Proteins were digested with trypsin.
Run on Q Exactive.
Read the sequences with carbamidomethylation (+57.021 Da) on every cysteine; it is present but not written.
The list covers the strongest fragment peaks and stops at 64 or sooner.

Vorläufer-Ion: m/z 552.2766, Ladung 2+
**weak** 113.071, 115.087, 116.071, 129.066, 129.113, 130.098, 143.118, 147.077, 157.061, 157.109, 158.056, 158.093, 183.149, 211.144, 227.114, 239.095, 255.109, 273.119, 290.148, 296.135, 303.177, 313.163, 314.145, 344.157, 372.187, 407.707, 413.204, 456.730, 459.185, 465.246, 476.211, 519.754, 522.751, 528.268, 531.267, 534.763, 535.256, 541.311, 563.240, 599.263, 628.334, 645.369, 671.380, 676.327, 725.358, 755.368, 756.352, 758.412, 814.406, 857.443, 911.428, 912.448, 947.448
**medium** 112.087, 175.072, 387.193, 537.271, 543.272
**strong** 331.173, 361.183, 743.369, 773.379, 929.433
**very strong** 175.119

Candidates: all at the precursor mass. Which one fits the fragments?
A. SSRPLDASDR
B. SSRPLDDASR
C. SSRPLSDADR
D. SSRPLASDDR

Best fit: C

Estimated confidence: 99%
Identified fragments: y1 +R 175.119; y2 +D 290.148; y3 +A 361.183; y4 +D 476.211; y5 +S 563.240; y6 +L 676.327; y7 +P 773.379; y7²⁺ 387.193; y8²⁺ +R 465.246; b2 +SS 175.072; b3 +R 331.173; b5 +PL 541.311; b7 +SD 743.369; b7²⁺ 372.187; b8 +A 814.406; b8²⁺ 407.707; b9 +D 929.433; y1-H2O 157.109; y1-NH3 158.093; y2-NH3 273.119; y3-NH3 344.157; y4-NH3 459.185; y7-H2O 755.368; y7-NH3 756.352; y8-NH3 912.448; y8-NH3²⁺ 456.730; b2-H2O 157.061; b3-H2O 313.163; b3-NH3 314.145; b7-H2O 725.358; b9-H2O 911.428; a2 147.077; a3 303.177; precursor-H2O²⁺ 543.272; int. PL-CO 183.149; int. PL 211.144; int. PLSD 413.204; imm R-NH3 112.087; imm R 129.113